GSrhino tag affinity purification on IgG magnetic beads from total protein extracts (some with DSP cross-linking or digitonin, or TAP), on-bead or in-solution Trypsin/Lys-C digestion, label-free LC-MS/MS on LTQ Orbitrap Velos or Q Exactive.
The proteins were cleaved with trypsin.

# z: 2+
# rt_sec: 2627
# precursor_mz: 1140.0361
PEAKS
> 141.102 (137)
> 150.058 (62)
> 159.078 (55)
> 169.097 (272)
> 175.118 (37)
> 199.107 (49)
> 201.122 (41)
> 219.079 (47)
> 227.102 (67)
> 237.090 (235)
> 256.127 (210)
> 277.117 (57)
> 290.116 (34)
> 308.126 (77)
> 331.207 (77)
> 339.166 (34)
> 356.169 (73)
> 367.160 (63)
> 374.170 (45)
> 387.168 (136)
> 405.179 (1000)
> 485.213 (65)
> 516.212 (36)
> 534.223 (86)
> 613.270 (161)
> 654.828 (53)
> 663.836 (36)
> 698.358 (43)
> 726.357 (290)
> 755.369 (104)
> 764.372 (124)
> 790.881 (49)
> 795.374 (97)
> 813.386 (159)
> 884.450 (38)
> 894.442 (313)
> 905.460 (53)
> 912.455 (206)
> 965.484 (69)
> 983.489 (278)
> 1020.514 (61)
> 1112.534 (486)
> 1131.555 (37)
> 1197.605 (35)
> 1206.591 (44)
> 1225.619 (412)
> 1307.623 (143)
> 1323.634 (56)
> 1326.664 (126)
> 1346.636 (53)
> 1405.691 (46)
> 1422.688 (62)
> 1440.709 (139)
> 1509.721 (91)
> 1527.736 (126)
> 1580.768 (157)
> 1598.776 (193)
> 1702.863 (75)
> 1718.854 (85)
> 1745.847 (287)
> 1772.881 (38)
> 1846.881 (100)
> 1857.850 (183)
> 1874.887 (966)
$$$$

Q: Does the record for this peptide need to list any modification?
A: No, none to report.

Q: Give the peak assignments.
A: int(PA-CO) (141.102) | y1 (150.058) | int(PA) (169.097) | int(EP-CO) (199.107) | int(LS) (201.122) | y2-H2O (219.079) | int(EP) (227.102) | y2 (237.090) | int(PAS) (256.127) | int(FE) (277.117) | y3-H2O (290.116) | y3 (308.126) | b3 (356.169) | int(FEP) (374.170) | y4-H2O (387.168) | y4 (405.179) | b4 (485.213) | y5-H2O (516.212) | y5 (534.223) | b5 (613.270) | b12-H2O 2+ (654.828) | b12 2+ (663.836) | a6 (698.358) | b6 (726.357) | b14-H2O 2+ (755.369) | b14 2+ (764.372) | b15-H2O 2+ (790.881) | b7-H2O (795.374) | b7 (813.386) | b8-H2O (894.442) | b8 (912.455) | b9-H2O (965.484) | b9 (983.489) | b10 (1112.534) | b11 (1225.619) | b12 (1326.664) | b13-H2O (1422.688) | b13 (1440.709) | b14-H2O (1509.721) | b14 (1527.736) | b15-H2O (1580.768) | b15 (1598.776) | b16 (1745.847) | a17 (1846.881) | b17-NH3 (1857.850) | b17 (1874.887)

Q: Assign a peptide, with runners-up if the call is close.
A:
- AFHEQLSVAEITNSAFEPASM: 0.99

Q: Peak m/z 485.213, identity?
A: The m/z 485.213 peak is b4, meaning the first 4 residues (AFHE), charge 1+.

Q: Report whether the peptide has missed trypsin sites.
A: Count: 0.

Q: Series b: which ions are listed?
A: b3, b4, b5, b6, b7, b8, b9, b10, b11, b12, b13, b14, b15, b16 and b17.